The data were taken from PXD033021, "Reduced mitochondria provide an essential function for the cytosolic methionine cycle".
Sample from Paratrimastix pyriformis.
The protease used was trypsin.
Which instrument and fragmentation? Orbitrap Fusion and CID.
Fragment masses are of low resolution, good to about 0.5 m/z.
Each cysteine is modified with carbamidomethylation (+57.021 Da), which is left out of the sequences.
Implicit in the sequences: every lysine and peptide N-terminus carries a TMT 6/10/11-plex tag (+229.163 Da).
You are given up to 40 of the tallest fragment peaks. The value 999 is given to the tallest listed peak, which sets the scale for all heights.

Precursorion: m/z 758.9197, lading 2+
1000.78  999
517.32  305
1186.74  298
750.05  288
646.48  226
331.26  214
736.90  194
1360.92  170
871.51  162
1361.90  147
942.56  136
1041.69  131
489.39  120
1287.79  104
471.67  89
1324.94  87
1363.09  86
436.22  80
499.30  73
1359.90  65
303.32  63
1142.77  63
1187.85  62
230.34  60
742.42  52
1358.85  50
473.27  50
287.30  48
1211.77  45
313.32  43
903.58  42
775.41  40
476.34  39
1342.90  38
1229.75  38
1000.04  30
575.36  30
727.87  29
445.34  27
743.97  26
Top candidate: TWPQEAVTSIR (confident)
Molecular formula: C65[13C]4H110N17[15N]O20
Error: +0.0 ppm
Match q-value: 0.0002
From protein: Uncharacterized protein (PAPYR_6440, A0ABQ8UF94)
Species: Paratrimastix pyriformis
Measured neutral mass: 1515.825 Da
Peak assignments:
1000.78  999 = y9+
517.32  305 = b2+
1186.74  298 = y10+
750.05  288 = prec-H2O++
646.48  226 = y6+
331.26  214 = b1+
736.90  194 = unassigned
1360.92  170 = unassigned
871.51  162 = b5+
1361.90  147 = unassigned
942.56  136 = b6+
1041.69  131 = b7+
489.39  120 = a2+
1287.79  104 = unassigned
471.67  89 = unassigned
1324.94  87 = unassigned
1363.09  86 = unassigned
436.22  80 = unassigned
499.30  73 = b2-H2O+
1359.90  65 = unassigned
303.32  63 = a1+
1142.77  63 = b8+
1187.85  62 = y10+ 13C
230.34  60 = unassigned
742.42  52 = b4+
1358.85  50 = unassigned
473.27  50 = unassigned
287.30  48 = unassigned
1211.77  45 = b9-H2O+
313.32  43 = unassigned
903.58  42 = y8+
775.41  40 = y7+
476.34  39 = y4+
1342.90  38 = b10+
1229.75  38 = b9+
1000.04  30 = unassigned
575.36  30 = y5+
727.87  29 = unassigned
445.34  27 = unassigned
743.97  26 = unassigned